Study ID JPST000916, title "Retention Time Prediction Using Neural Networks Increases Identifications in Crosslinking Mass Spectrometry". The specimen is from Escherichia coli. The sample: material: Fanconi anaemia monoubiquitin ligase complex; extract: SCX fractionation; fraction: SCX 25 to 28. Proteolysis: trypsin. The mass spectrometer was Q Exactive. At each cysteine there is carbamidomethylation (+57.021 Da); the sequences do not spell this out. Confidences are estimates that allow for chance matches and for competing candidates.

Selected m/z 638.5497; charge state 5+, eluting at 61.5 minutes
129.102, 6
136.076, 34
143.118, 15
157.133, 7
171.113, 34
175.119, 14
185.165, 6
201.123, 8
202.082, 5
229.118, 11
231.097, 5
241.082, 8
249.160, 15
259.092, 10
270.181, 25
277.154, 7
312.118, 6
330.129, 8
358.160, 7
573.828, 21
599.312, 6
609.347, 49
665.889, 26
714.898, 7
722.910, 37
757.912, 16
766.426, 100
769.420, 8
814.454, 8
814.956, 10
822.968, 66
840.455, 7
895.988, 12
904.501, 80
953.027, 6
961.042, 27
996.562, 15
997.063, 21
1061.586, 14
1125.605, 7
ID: VAVIGGGNTAVEEALYLSNIASEVHLIHRR (confidence 99%)
Modified residues: none; Elemental formula: C140H230N42O43; Share of listed intensity explained: 93%; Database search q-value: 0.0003; Protein: Thioredoxin reductase (trxB, P0A9P5); Organism: Escherichia coli; Measured neutral mass: 3187.712 Da; Order taken from the database: V1-A2, I4-T9, S22-R29
Assignments: 136.076 [Y immonium]; 143.118 [a2]; 171.113 [b2]; 175.119 [y1]; 201.123 [LS internal]; 202.082 [SN internal]; 229.118 [VE internal]; 231.097 [EE-CO internal]; 241.082 [EE-H2O internal]; 249.160 [LY-CO internal]; 259.092 [EE internal]; 270.181 [b3]; 277.154 [LY internal]; 312.118 [EEA-H2O internal]; 330.129 [EEA internal]; 358.160 [VEE internal]; 573.828 [y9++]; 609.347 [y10++]; 665.889 [y11++]; 722.910 [y12++]; 757.912 [y13-NH3++]; 766.426 [y13++]; 769.420 [b9]; 814.454 [y14-NH3++]; 814.956 [y14-NH3++ iso1]; 822.968 [y14++]; 840.455 [b10]; 895.988 [y15-NH3++]; 904.501 [y15++]; 961.042 [y16++]; 996.562 [y17++]; 997.063 [y17++ iso1]; 1125.605 [y19++]